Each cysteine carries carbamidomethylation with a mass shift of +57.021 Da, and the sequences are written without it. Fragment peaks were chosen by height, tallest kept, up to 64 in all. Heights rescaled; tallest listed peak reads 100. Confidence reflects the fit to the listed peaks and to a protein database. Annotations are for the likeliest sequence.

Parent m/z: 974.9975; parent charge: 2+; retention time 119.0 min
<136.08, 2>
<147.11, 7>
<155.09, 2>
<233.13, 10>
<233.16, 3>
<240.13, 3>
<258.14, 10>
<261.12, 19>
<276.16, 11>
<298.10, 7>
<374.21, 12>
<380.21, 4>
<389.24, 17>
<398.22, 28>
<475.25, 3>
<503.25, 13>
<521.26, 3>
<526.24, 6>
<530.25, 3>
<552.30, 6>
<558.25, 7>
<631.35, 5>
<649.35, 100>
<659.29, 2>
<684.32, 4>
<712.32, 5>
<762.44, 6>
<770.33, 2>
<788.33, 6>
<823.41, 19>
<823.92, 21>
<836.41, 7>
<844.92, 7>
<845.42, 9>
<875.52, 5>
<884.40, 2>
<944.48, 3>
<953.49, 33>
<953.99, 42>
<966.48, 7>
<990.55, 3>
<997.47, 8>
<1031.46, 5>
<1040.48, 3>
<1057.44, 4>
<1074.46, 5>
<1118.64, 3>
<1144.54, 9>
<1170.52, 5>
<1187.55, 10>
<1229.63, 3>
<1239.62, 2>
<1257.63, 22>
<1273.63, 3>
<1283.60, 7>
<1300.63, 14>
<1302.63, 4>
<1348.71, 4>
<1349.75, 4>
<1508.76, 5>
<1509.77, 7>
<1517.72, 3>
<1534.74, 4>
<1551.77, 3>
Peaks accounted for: 147.11 -> y1, 276.16 -> y2, 389.24 -> y3, 552.30 -> y4, 649.35 -> y5, 762.44 -> y6, 875.52 -> y7, 990.55 -> y8, 1551.77 -> y12, 844.92 -> y13++, 398.22 -> b3, 558.25 -> b4, 659.29 -> b5, 788.33 -> b6, 1074.46 -> b8, 1187.55 -> b9, 1300.63 -> b10, 258.14 -> y2-H2O, 631.35 -> y5-H2O, 1534.74 -> y12-NH3, 836.41 -> y13-NH3++, 380.21 -> b3-H2O, 770.33 -> b6-H2O, 1057.44 -> b8-NH3, 1170.52 -> b9-NH3, 1283.60 -> b10-NH3, 233.16 -> a2, 530.25 -> a4, 966.48 -> parent-NH3++, 233.13 -> internal PY-CO, 261.12 -> internal PY, 298.10 -> internal HC, 374.21 -> internal IPY, 503.25 -> internal PYLE, 136.08 -> imm(Y), 845.42 -> y13++ iso1
Top hit: FLHCTEK[+43.0058]DLIPYLEK
Match probability: 0.98
Runners-up: -
PTMs: carbamylation on K7; Formula: C89H137N21O26S; Calculated mass: 1947.9764 Da; Precursor error: +2.1 ppm; Intensity explained: 62%; Organism: Homo sapiens; Neutral mass: 1947.980 Da

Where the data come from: Organism(s): Homo sapiens. Recorded for this sample: strain: LoVo. enzyme=trypsin. Peptide fragmentation: HCD.